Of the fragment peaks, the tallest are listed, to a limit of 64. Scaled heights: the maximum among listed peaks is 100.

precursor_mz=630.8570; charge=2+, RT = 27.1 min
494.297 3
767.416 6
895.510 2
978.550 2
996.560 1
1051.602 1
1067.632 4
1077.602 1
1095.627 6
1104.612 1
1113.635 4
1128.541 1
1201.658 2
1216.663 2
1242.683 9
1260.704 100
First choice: RPRLEDKTVF - near certain
Mods: none; Elemental formula: C56H93N17O16; Intensity explained: 86%; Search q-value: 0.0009; Protein match: DNA-dependent metalloprotease SPRTN (SPRTN, Q9H040); Organism: Homo sapiens; Neutral mass: 1259.699 Da
Annotated peaks:
494.297: y4
767.416: b6
895.510: b7
978.550: b8-H2O
996.560: b8
1067.632: a9
1095.627: b9
1104.612: y9
1260.704: precursor

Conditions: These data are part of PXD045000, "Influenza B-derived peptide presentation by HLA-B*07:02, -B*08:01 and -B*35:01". Sample organism: Homo sapiens. The sample: strain: C1R.B*07:02; material: B-lymphoblastoid cells; genotype: transfected with HLA-B*07:02; treatment: uninfected; extract: HLA class I peptides immunopurified with W6/32 antibody; fraction: pool 6. The spectra come from peptides that were not subjected to protease digestion. Source instrument: Q Exactive.